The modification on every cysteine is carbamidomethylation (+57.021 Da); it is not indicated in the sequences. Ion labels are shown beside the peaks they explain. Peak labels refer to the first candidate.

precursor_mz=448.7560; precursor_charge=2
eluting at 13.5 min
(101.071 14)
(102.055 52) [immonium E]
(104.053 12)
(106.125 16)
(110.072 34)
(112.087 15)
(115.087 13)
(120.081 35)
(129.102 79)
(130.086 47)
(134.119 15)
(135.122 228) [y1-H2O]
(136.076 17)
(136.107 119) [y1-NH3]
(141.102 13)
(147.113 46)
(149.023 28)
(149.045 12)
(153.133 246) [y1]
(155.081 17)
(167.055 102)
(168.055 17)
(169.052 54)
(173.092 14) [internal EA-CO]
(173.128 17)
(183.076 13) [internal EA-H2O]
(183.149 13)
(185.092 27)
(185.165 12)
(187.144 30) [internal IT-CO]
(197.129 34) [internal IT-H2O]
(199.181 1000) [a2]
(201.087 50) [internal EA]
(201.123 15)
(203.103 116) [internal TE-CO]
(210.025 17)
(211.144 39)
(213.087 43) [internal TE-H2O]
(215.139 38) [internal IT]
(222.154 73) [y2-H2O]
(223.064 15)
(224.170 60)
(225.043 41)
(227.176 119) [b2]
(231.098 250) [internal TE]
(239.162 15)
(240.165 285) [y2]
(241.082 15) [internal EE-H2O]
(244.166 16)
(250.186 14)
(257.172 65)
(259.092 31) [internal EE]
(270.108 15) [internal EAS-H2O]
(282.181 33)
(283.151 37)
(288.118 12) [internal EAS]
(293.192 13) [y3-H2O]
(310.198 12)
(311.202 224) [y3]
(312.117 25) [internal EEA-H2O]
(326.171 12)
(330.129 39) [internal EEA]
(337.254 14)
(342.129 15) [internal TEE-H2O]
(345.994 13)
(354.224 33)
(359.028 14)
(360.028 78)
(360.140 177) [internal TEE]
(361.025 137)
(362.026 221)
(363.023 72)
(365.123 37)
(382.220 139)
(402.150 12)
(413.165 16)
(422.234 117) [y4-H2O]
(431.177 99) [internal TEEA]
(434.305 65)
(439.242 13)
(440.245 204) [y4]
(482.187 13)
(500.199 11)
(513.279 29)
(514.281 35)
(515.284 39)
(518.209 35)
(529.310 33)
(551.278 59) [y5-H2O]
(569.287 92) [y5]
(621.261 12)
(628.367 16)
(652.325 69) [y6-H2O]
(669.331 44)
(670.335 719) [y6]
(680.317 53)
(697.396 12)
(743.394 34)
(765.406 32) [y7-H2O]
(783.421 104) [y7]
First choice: LITEEASK[Label:13C(6)]
Confidence in the match: confident, 99%
Modified residues: a heavy SILAC label on K8; Formula: C32[13C]6H67N9O15; Error: +1.8 ppm; Bond coverage: 7 of 7; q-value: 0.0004; From protein: Isocitrate dehydrogenase [NAD] subunit alpha, mitochondrial (Idh3a, Q9D6R2); Residues: 170-177; Precursor neutral mass: 895.497 Da

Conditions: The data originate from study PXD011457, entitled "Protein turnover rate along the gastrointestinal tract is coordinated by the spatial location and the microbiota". Sample from Mus musculus. Experimental condition: treatment: germ-free. The proteins underwent trypsin digestion. Fragmented by HCD.